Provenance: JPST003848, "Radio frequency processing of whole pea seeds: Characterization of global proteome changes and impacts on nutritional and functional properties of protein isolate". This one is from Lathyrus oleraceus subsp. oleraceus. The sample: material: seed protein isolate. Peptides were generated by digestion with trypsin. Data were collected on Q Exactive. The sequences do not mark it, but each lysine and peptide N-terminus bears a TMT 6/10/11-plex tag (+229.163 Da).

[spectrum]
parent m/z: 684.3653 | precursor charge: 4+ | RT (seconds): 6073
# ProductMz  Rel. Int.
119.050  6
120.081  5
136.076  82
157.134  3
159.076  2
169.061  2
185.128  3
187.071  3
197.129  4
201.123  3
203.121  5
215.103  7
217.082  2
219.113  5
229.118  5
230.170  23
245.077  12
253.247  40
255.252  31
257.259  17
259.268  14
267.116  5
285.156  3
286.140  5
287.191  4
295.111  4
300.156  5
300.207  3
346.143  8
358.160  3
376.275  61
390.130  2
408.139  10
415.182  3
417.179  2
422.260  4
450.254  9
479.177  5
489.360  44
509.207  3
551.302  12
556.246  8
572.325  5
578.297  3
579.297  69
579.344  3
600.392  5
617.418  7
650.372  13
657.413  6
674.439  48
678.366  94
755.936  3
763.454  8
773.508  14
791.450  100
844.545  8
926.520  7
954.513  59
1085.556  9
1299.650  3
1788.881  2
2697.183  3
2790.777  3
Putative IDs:
  GYEVIYMVDAIDEYAVGQLK - 0.50
  GYEVLYMVDAIDEYAVGQLK - 0.50
Ions assigned (top candidate): {"imm Y": 136.076, "int AI-CO": 157.134, "int DA-CO": 159.076, "int AI": 185.128, "int DA": 187.071, "int EV-CO": 201.123, "int VD": 215.103, "int DE-CO": 217.082, "int EV": 229.118, "tag ion": 230.170, "int DE": 245.077, "int YM-CO": 267.116, "int VGQ": 285.156, "int VDA": 286.140, "b1": 287.191, "int YM": 295.111, "int DAI": 300.156, "int MVD": 346.143, "int IDE": 358.160, "y1": 376.275, "int DEY-H2O": 390.130, "int DEY": 408.139, "int DAID": 415.182, "int MVDA": 417.179, "a2": 422.260, "b2": 450.254, "int DEYA": 479.177, "y2": 489.360, "int YMVD": 509.207, "a3": 551.302, "b3": 579.297, "y3-NH3": 600.392, "y3": 617.418, "a4": 650.372, "y4-NH3": 657.413, "y4": 674.439, "b4": 678.366, "a5": 763.454, "y5": 773.508, "b5": 791.450, "y6": 844.545, "a6": 926.520, "b6": 954.513, "b7": 1085.556, "b9": 1299.650}